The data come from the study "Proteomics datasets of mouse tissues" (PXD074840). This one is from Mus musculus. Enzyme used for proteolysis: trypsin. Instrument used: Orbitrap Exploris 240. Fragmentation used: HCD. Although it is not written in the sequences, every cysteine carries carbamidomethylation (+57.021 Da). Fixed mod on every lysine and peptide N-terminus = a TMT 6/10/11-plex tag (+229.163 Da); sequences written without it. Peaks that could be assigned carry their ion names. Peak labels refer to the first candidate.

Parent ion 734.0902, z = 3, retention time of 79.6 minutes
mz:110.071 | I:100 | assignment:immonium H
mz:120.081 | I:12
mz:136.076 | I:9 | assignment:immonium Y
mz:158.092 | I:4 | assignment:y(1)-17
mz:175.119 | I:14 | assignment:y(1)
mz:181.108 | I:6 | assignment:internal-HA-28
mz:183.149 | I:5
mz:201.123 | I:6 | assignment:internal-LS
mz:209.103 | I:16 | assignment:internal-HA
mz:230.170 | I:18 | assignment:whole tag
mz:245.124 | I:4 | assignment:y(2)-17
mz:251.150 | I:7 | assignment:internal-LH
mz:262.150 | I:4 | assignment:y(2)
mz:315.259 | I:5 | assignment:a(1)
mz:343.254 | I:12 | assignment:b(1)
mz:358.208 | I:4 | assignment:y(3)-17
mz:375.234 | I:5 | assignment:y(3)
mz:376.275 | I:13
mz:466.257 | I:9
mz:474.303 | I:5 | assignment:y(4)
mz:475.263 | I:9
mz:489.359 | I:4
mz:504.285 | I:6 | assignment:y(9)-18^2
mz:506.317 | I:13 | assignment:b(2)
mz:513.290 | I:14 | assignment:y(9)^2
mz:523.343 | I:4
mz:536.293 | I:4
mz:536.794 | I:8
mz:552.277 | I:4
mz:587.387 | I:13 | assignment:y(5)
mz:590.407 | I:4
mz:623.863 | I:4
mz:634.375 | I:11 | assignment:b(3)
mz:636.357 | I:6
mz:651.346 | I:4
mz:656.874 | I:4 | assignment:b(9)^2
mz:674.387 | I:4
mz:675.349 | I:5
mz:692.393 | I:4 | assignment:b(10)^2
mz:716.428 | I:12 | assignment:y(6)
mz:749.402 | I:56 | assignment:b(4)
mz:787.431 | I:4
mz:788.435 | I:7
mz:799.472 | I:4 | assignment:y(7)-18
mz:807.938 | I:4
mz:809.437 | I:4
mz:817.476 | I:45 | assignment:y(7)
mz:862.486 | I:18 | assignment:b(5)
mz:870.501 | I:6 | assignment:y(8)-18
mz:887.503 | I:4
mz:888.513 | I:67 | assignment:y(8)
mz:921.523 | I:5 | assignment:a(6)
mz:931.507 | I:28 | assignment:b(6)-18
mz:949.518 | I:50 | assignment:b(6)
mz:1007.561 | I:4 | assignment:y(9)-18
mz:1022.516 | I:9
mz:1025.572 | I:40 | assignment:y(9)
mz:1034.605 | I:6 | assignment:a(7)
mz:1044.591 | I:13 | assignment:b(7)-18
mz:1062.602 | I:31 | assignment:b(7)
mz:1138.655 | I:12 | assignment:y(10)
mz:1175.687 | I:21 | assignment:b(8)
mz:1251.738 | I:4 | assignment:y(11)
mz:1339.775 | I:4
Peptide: LYQDLSLLHATELVLSR
Certainty: 0.99
Also possible: none
Mods: only the fixed ones; Elemental formula: C97[13C]4H167N24[15N]O29; Mass error: +1.0 ppm; Backbone bonds with an ion: 16 of 16; Precursor neutral mass: 2199.249 Da; Residues whose order the peaks leave open: none